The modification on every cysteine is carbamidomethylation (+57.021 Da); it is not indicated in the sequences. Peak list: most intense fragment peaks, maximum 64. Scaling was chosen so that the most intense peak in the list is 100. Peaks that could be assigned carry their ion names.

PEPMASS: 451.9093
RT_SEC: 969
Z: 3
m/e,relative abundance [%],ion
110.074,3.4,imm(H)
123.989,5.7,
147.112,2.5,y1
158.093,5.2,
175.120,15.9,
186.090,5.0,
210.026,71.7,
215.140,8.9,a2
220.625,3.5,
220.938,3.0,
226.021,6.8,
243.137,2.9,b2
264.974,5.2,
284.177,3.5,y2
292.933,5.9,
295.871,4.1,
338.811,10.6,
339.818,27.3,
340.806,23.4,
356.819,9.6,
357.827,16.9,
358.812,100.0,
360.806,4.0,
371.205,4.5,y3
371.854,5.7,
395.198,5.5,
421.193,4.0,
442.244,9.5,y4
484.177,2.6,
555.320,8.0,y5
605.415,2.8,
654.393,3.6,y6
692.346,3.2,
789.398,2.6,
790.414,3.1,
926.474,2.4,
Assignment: IENASGQVIASHK
Confidence: 0.90
Precursor mass error: +0.9 ppm | Matched intensity: 12% | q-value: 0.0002 | Protein: Penicillin-binding protein 2a (pbp2a, Q8DNB6) | Species: Streptococcus pneumoniae | Residues the ladder does not order: I1-E2, N3-Q7

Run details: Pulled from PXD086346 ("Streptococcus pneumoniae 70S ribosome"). The sample analysed here came from Streptococcus pneumoniae TIGR4. Enzyme: trypsin. Mass spectrometer used: Q Exactive HF.